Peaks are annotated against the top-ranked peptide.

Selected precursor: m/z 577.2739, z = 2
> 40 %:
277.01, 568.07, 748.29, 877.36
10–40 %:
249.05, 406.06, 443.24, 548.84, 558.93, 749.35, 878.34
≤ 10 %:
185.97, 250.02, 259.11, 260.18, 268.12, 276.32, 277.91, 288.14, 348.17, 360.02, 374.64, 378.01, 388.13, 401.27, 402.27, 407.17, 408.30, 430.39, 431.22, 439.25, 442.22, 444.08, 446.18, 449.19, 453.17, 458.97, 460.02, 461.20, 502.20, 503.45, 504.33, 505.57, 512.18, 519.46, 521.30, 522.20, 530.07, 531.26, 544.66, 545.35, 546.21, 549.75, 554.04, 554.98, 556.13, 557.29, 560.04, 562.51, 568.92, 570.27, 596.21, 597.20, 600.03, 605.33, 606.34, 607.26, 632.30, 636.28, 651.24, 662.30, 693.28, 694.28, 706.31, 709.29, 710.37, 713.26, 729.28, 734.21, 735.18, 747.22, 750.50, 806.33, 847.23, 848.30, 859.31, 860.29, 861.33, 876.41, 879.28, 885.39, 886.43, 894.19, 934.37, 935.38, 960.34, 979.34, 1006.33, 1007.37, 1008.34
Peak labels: {"249.05": "a2", "260.18": "y2", "277.01": "b2", "374.64": "y6(2+)", "406.06": "b3", "407.17": "y3", "408.30": "y3 iso1", "439.25": "y7(2+)", "522.20": "y4", "568.07": "p-H2O(2+)", "651.24": "y5", "747.22": "b6", "748.29": "y6", "749.35": "y6 iso1", "859.31": "y7-H2O", "877.36": "y7", "878.34": "y7 iso1", "1006.33": "y8", "1007.37": "b8", "1008.34": "b8 iso1"}
Plausible peptides:
- FEEPEDFLK: secure
Elemental formula: C54H76N10O18; Share of listed intensity explained: 66%; Precursor neutral mass: 1152.533 Da

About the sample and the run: Recorded for this sample: run type: standard; material: synthetic tryptic peptide pool. Fragmentation by CID; spectra measured on Orbitrap Fusion ETD. Fragments were measured at unit resolution, so match them within 0.5 m/z. Source: synthetic peptides.